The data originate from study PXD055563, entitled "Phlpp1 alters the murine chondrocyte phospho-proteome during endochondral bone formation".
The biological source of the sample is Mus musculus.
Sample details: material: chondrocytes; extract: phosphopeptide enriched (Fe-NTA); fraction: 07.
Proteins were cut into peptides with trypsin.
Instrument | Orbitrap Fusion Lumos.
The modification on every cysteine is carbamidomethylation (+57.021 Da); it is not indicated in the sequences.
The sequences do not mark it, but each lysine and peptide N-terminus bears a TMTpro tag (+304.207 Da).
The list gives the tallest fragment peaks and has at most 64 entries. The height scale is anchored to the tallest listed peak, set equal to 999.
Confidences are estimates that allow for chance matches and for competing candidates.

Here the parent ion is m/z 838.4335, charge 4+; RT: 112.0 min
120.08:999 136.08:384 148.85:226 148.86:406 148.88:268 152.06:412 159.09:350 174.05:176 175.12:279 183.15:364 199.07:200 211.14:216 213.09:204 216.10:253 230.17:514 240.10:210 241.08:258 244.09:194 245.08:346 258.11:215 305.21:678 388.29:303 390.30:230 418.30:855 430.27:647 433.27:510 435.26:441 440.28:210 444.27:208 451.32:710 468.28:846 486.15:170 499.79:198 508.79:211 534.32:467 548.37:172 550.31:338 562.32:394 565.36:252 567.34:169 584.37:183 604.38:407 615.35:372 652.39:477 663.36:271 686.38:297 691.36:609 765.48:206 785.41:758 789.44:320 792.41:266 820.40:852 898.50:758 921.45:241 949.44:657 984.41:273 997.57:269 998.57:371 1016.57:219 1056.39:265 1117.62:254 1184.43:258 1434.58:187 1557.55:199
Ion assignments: 136.08 is Imm-Y, 159.09 is Imm-W, 305.21 is tag ion, 440.28 is a(1)+, 451.32 is y(1)+, 468.28 is b(1)+, 565.36 is y(2)+, 567.34 is b(2)+, 652.39 is y(3)+, 765.48 is y(4)+, 785.41 is b(3)+, 898.50 is b(4)+, 997.57 is b(5)+
Proposed peptides: {"YVW[Dioxidation]LVYEQEQPLSCDEPILSNK": "40%", "another sequence or form": "60%"}
Observed mass: 3349.705 Da